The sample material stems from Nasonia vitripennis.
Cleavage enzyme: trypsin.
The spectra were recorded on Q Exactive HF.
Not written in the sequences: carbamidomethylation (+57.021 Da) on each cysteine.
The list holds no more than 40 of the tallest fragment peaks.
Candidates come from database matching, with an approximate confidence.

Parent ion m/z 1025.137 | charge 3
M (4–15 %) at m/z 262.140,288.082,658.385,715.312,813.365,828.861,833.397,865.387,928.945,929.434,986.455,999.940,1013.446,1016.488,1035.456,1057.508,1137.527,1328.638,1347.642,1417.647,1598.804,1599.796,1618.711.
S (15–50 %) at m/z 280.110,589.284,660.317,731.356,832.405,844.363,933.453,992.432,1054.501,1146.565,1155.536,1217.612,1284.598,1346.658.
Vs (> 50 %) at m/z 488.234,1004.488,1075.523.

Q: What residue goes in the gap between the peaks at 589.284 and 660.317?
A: Gap: 71.033 | Match: alanine (A) | Residue mass: 71.037

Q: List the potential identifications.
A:
1. N[Deamidated]GDVAKEEPLTEGGEEAEAAAATTAATPEDK (confidence 95%)

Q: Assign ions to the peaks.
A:
y2 262.140
b3 288.082
y4 488.234
y5 589.284
y6 660.317
b7 715.312
y7 731.356
b16^2 828.861
y8 832.405
b8 844.363
y9 933.453
b20^2 999.940
y10 1004.488
b21^2 1035.456
b10 1054.501
y11-H2O 1057.508
y11 1075.523
b11-H2O 1137.527
y12 1146.565
b11 1155.536
y13 1217.612
b12 1284.598
y14-H2O 1328.638
y14 1346.658

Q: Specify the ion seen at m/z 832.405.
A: m/z 832.405 = y8; the last 8 residues (TAATPEDK), charge 1+.

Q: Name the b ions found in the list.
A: b3, b7, b8, b10, b11, b12, b16, b20 and b21.

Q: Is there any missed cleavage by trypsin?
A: It contains 1, located after K6.

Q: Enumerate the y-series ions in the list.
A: y2, y4, y5, y6, y7, y8, y9, y10, y11, y12, y13 and y14.